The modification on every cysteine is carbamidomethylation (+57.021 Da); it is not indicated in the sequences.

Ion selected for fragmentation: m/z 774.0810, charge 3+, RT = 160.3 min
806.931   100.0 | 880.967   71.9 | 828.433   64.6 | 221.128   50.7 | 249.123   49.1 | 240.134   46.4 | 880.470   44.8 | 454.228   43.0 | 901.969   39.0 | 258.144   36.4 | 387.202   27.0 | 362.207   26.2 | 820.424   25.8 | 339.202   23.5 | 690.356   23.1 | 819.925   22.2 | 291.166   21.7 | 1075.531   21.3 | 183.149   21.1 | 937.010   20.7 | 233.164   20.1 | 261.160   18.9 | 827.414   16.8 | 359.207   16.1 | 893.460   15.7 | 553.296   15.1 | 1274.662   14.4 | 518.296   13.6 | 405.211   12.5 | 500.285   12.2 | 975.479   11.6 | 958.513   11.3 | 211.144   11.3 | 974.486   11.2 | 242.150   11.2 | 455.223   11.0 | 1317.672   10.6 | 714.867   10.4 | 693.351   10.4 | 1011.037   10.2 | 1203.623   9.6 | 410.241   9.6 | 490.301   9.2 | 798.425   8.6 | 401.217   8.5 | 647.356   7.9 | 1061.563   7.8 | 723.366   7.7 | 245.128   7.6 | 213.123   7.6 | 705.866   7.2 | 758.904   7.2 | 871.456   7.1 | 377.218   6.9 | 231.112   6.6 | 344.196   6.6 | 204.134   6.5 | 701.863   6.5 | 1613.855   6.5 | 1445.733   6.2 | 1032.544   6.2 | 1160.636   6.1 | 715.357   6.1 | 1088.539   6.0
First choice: GVTFLFPIQAK[Carbamyl]TFHHVYSGK
Certainty: almost certain
PTMs: carbamylation on K11; Formula: C111H162N28O27; Monoisotopic mass: 2319.2164 Da; Error: +2.0 ppm; Protein's organism: Homo sapiens; Neutral mass: 2319.221 Da
What each peak is:
183.149	int PI-28
204.134	y2
211.144	int PI
221.128	int TF-28
231.112	int TF-18
233.164	int FL-28
240.134	b3-18
242.150	int IQ
245.128	int FP
249.123	int TF
258.144	b3
261.160	int FL
291.166	y3
339.202	int PIQ
344.196	int TFL-18
362.207	int TFL
377.218	a4
387.202	b4-18
405.211	b4
410.241	int PIQA
454.228	y4
490.301	a5
500.285	b5-18
518.296	b5
553.296	y5
647.356	b6-18
690.356	y6
723.366	y12^2
806.931	b14-18^2
819.925	y14-17^2
820.424	y14-17^2+i
827.414	y7
828.433	y14^2
893.460	y15-17^2
901.969	y15^2
958.513	y16^2
974.486	y8
1075.531	y9
1317.672	y11
1445.733	y12
1613.855	b14-17

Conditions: The analysed material came from Homo sapiens. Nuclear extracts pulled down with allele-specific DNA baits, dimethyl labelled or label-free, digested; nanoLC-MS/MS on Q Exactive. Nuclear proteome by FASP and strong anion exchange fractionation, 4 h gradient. Conditions of this sample: strain: LoVo. Digestion protease: trypsin. Fragmentation was carried out by HCD.